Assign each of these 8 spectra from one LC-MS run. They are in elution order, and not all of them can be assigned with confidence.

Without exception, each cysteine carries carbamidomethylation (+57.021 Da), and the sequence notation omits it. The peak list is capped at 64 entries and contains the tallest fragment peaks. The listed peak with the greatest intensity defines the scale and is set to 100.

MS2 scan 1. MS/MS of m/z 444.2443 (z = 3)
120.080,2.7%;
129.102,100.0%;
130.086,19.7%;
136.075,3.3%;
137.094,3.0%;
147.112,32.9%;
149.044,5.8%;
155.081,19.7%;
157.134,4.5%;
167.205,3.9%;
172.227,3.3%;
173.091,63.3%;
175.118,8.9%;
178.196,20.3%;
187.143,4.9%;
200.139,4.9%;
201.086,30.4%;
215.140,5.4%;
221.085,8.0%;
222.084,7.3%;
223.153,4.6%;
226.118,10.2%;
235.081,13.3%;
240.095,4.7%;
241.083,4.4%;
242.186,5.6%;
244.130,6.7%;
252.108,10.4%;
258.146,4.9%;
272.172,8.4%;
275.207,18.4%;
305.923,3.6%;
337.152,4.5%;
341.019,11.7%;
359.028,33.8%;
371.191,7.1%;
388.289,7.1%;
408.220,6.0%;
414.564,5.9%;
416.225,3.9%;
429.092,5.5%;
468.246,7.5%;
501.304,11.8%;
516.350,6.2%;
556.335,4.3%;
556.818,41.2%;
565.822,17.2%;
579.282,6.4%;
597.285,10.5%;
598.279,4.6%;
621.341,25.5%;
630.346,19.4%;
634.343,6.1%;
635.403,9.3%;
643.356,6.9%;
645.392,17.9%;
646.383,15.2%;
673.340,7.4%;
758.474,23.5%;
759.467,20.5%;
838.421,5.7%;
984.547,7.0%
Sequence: AEEDKLEQIKK (99%)
Modifications: none; Calculated mass: 1329.7140 Da; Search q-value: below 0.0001; Observed mass: 1329.711 Da
Peak assignments: y1-H2O (129.102), y1-NH3 (130.086), y1 (147.112), a2 (173.091), b2 (201.086), internal KL (242.186), internal DK (244.130), y2 (275.207), internal LEQ (371.191), y3 (388.289), y8++ (501.304), y4 (516.350), y9-H2O++ (556.818), y9++ (565.822), y10-H2O++ (621.341), y10++ (630.346), y5 (645.392), y6 (758.474)

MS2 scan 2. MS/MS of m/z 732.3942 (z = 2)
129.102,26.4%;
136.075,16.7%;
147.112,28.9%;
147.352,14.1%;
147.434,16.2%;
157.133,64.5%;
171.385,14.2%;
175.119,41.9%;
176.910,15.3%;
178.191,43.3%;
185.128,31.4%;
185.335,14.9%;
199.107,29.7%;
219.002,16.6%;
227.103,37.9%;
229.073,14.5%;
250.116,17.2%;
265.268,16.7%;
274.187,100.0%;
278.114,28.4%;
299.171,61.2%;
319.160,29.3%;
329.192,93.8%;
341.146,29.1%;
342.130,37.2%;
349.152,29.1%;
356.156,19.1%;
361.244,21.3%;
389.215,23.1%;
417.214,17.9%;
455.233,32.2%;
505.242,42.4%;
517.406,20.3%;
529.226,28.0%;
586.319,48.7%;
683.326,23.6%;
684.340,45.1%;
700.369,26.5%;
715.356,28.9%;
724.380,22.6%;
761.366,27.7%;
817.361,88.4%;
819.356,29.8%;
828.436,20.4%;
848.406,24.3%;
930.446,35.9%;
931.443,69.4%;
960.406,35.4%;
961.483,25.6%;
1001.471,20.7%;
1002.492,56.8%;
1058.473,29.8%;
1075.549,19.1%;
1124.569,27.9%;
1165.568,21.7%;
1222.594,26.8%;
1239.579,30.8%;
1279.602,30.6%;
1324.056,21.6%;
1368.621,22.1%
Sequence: KLFNLSKEDDVR (90%)
Modifications: none; Calculated mass: 1462.7780 Da; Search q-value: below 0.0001; Observed mass: 1462.774 Da
Peak assignments: y1 (175.119), y2 (274.187), y3 (389.215), y6 (761.366), y7 (848.406), y8 (961.483), y9 (1075.549), y10 (1222.594)

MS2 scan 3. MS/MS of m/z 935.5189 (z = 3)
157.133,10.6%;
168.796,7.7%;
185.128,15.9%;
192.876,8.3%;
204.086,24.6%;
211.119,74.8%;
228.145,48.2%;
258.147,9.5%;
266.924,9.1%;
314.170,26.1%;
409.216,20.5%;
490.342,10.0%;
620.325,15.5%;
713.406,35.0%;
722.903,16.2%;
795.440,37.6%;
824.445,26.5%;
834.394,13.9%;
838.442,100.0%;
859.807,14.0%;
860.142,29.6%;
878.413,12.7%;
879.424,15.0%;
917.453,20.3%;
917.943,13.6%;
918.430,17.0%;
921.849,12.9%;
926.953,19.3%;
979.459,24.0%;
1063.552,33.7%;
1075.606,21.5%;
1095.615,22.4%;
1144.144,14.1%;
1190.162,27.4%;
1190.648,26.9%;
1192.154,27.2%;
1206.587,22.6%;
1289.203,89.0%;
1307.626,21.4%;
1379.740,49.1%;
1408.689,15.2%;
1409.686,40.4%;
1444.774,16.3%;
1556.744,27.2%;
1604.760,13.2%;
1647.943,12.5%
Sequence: ARPPPPPPPPAPPRPPPAAPSPPAAPGPR (60%)
Observed mass: 2803.535 Da
Peak assignments: b2-NH3 (211.119), b2 (228.145), y4-NH3 (409.216), b7 (713.406), y27+++ (859.807), y27+++ M+1 (860.142), b11 (1075.606), b25++ (1190.162), y25++ (1192.154), y27++ (1289.203), y15 (1379.740)
Probably co-isolated: IAEFTTNLTEEEEKSK (2+, m/z 934.96): b2 (185.128), b3 (314.170), y5 (620.325), y7 (878.413), y8 (979.459), y10 (1206.587), y11 (1307.626)

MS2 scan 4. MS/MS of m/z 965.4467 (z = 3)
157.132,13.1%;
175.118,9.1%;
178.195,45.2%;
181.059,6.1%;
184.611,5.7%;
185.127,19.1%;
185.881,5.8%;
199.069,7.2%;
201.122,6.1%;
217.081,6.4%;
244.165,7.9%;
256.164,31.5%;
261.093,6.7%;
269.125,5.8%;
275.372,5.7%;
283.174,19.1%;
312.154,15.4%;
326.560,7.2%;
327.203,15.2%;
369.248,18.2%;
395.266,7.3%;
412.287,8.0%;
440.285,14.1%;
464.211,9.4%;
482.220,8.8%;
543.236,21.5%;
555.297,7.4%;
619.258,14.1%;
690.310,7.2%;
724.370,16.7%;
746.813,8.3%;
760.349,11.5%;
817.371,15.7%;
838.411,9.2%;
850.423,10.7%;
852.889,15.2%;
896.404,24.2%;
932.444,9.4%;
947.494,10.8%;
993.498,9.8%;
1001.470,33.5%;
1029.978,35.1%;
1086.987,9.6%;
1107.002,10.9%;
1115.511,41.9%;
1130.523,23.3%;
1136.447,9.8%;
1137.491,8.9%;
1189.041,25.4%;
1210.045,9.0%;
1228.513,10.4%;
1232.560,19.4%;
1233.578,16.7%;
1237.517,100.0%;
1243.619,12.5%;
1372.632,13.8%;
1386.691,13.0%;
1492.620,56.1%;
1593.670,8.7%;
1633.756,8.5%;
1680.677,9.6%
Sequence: ESLTSFGNGPLSAGGPGKPGGGGGGSGSSSMSR (90%)
Modifications: none; Calculated mass: 2893.3261 Da; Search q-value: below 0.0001; Observed mass: 2893.318 Da
Peak assignments: y1 (175.118), b2-H2O (199.069), internal SL (201.122), b2 (217.081), internal NGP (269.125), internal PGK (283.174), b3-H2O (312.154), y15++ (619.258), y18++ (760.349), y20++ (817.371), y21++ (852.889), y22++ (896.404), y24++ (1001.470), y25++ (1029.978), y26++ (1086.987), y27-NH3++ (1107.002), y27++ (1115.511), y28++ (1189.041), y29++ (1232.560), y15 (1237.517), y20 (1633.756)

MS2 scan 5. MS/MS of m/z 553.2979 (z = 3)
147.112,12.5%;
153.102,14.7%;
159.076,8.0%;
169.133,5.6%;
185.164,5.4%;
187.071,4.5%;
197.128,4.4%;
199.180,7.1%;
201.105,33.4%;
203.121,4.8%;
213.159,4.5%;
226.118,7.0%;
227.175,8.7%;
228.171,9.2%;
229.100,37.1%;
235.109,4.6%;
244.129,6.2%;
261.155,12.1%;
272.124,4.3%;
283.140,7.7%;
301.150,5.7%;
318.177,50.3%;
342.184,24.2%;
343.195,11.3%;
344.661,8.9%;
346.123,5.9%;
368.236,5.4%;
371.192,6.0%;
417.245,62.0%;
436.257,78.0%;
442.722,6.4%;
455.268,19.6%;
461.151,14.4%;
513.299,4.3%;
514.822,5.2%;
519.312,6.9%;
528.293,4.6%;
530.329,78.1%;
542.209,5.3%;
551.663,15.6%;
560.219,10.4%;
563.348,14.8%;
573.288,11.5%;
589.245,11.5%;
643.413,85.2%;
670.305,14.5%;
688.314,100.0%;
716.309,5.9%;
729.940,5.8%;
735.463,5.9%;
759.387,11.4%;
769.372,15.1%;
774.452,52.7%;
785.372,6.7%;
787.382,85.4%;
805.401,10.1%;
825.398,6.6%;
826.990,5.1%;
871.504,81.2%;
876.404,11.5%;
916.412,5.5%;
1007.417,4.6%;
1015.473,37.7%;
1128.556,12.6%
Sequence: VKDTEDVPMILVGNK (99%)
Modifications: none; Calculated mass: 1656.8757 Da; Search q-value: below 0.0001; Observed mass: 1656.872 Da
Peak assignments: y1 (147.112), internal VP-CO (169.133), internal LV-CO (185.164), internal VP (197.128), internal IL-CO (199.180), internal PM-CO (201.105), internal LV (213.159), internal IL (227.175), b2 (228.171), internal PM (229.100), y2-NH3 (244.129), y2 (261.155), y3-NH3 (301.150), y3 (318.177), internal PMI (342.184), b3 (343.195), b6++ (344.661), internal DTE (346.123), y4 (417.245), y8++ (436.257), b8++ (442.722), internal PMIL (455.268), internal DTED (461.151), y5-NH3 (513.299), y5 (530.329), b5 (573.288), y6 (643.413), b6-H2O (670.305), b6 (688.314), a7 (759.387), b7-H2O (769.372), y7 (774.452), b7 (787.382), y8 (871.504), b9 (1015.473), b10 (1128.556)

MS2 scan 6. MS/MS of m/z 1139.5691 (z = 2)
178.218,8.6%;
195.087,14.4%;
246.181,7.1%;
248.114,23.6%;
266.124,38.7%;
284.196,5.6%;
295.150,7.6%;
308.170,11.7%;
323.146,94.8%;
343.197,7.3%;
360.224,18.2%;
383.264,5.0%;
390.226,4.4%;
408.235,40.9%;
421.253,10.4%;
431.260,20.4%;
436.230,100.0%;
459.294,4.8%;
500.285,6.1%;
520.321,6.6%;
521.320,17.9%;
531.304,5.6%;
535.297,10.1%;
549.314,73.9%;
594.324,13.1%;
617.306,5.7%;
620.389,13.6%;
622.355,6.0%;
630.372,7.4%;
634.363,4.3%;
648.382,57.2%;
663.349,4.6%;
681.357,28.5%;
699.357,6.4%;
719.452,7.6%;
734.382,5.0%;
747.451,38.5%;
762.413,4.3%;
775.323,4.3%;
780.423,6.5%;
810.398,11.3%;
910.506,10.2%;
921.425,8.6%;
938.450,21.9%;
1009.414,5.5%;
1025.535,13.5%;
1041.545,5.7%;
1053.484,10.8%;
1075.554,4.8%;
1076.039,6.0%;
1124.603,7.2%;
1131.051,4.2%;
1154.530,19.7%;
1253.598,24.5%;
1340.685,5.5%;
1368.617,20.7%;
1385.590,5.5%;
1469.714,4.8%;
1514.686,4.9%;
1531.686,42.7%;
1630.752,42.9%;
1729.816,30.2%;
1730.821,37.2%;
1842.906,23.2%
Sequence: GAHGIIVVYDVTDQESYANVK (99%)
Modifications: none; Calculated mass: 2277.1277 Da; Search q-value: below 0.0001; Observed mass: 2277.124 Da
Peak assignments: internal HG (195.087), y2 (246.181), b3-H2O (248.114), b3 (266.124), internal GII (284.196), a4 (295.150), internal HGI (308.170), b4 (323.146), y3-NH3 (343.197), y3 (360.224), internal GIIV (383.264), a5 (408.235), internal HGII (421.253), y4 (431.260), b5 (436.230), a6 (521.320), b6-H2O (531.304), b6 (549.314), y5 (594.324), a7 (620.389), b7-H2O (630.372), b7 (648.382), y6-H2O (663.349), y6 (681.357), a8 (719.452), b8 (747.451), y7 (810.398), b9 (910.506), y8-NH3 (921.425), y8 (938.450), b10 (1025.535), y9 (1053.484), b11 (1124.603), prec-NH3++ (1131.051), y10 (1154.530), y11 (1253.598), b13 (1340.685), y12 (1368.617), y13 (1531.686), y14 (1630.752), y15 (1729.816), y15 M+1 (1730.821), y16 (1842.906)

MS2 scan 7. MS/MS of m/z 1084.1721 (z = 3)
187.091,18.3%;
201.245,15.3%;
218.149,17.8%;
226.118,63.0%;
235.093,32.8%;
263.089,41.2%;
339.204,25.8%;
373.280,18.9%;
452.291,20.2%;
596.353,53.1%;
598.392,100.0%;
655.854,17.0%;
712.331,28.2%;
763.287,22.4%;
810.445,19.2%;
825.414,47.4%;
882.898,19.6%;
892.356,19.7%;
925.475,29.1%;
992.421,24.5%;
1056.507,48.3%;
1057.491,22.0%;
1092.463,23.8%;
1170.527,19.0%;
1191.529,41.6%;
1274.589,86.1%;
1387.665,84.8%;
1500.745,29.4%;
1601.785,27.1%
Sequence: MMVDKDGDVTVTNDGATILSMMDVDHQIAK (90%)
Modifications: none; Calculated mass: 3249.5026 Da; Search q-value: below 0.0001; Observed mass: 3249.494 Da
Peak assignments: y2 (218.149), a2 (235.093), b2 (263.089), y5 (596.353), y7 (810.445), b8 (892.356), y8 (925.475), y9 (1056.507), b10 (1092.463), y10-NH3 (1170.527), b11 (1191.529), y11 (1274.589), y12 (1387.665), y13 (1500.745), y14 (1601.785)

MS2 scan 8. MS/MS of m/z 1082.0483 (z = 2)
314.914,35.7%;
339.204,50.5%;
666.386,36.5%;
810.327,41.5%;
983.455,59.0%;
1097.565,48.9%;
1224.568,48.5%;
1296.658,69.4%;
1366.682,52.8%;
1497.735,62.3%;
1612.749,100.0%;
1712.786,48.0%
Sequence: LPQLVDMAAQIASGMAYVER (90%)
Modifications: none; Calculated mass: 2162.0864 Da; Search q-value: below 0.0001; Observed mass: 2162.082 Da
Peak assignments: b3 (339.204), b6 (666.386), y9 (983.455), y13 (1366.682), y14 (1497.735), y15 (1612.749)

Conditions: Derived from Homo sapiens. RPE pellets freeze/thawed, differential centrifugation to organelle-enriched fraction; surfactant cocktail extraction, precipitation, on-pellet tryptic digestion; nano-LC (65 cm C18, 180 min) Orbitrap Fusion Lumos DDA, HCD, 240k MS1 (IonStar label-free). Sample conditions: material: retinal pigment epithelium, organelle-enriched fraction; clinical group: no AMD (Minnesota Grading System stage 1). The proteins underwent trypsin digestion. The experiment used Orbitrap Fusion Lumos as its mass spectrometer.